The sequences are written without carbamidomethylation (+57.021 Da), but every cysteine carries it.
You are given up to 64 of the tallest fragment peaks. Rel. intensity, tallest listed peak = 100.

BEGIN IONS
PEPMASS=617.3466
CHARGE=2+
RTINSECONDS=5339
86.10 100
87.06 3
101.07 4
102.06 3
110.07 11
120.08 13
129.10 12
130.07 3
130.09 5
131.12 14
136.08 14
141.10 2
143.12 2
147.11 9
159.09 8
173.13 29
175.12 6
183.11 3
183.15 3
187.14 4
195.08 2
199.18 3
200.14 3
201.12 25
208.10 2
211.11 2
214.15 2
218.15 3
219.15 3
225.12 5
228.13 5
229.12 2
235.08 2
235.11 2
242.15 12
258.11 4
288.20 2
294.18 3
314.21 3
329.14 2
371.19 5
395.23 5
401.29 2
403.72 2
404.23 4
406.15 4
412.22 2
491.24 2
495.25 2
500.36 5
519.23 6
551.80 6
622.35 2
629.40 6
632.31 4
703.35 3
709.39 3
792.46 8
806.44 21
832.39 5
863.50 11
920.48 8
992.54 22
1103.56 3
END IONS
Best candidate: SLINPSNITFK
Match probability: 98%
Modified residues: none
Intensity explained: 54%
Bond coverage: 8 of 10
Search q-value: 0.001
Protein's organism: Dicentrarchus labrax
Neutral mass: 1232.679 Da
Order taken from the database: S1-L2, N7-I8
Assigned peaks: 86.10 immonium L/I; 173.13 a2; 201.12 b2; 806.44 y7; 120.08 immonium F; 129.10 y1-H2O; 147.11 y1; 920.48 y8; 130.09 y1-NH3; 228.13 internal-IN; 395.23 y3; 200.14 internal-IN-CO; 314.21 b3; 183.11 b2-H2O; 294.18 y2; 709.39 y6; 87.06 immonium N; 412.22 internal-INPS; 403.72 y7++; 622.35 y5

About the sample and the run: Sample source (organism): Dicentrarchus labrax. Sample details: material: liver; time: 85 days of feeding. For digestion, trypsin was used. Note that the instrument was Q Exactive.